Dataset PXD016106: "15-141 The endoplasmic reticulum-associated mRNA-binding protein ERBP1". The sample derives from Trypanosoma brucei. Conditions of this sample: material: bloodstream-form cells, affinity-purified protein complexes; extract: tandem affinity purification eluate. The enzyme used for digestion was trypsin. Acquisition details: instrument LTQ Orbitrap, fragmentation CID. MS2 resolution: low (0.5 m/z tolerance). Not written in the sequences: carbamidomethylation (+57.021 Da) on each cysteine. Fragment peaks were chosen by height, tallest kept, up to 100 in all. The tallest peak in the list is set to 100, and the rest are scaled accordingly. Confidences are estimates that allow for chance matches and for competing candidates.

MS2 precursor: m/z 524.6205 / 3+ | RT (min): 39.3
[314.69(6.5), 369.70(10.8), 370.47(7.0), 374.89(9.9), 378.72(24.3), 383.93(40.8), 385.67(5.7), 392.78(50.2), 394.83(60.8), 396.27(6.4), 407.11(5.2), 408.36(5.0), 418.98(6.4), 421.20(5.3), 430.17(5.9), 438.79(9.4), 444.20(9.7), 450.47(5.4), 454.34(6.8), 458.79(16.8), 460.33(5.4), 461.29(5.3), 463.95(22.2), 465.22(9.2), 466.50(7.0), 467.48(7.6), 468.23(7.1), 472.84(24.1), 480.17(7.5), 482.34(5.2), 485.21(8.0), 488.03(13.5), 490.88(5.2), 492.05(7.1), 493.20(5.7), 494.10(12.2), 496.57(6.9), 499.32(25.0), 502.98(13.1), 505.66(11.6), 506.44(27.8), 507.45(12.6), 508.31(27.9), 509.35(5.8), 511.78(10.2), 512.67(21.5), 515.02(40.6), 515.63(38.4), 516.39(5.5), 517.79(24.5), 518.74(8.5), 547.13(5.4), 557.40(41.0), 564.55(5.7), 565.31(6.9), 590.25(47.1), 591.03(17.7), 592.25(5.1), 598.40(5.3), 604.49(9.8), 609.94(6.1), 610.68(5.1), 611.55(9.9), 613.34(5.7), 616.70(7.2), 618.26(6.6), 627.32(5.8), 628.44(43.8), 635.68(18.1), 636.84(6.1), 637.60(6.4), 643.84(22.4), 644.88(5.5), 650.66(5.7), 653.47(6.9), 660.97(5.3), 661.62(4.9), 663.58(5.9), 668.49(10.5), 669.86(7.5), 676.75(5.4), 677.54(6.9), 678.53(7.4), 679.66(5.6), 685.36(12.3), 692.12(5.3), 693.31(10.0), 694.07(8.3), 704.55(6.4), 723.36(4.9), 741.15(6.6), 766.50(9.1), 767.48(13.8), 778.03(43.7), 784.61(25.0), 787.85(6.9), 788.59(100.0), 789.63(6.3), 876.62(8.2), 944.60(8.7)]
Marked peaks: 460.33: y4, 557.40: y5, 788.59: y7, 394.83: y7^2+, 499.32: b4, 685.36: b6, 784.61: b7, 392.78: b7^2+, 508.31: b9^2+, 766.50: b7-H2O, 383.93: b7-H2O^2+, 604.49: b11-H2O^2+, 463.95: b8-H2O^2+ or y9-H2O^2+, 472.84: y9^2+ or b8^2+, 628.44: y6 or b5, 944.60: y9 or b8, 789.63: y7 M+1
Call: QKELEGVCAPILSK
Estimated confidence: 99%
Molecular formula: C68H118N18O22S
Explained intensity: 37%
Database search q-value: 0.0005
Protein: Heat shock 70 kDa protein 4 (P11145)
Position in protein: 599-612
Precursor neutral mass: 1570.840 Da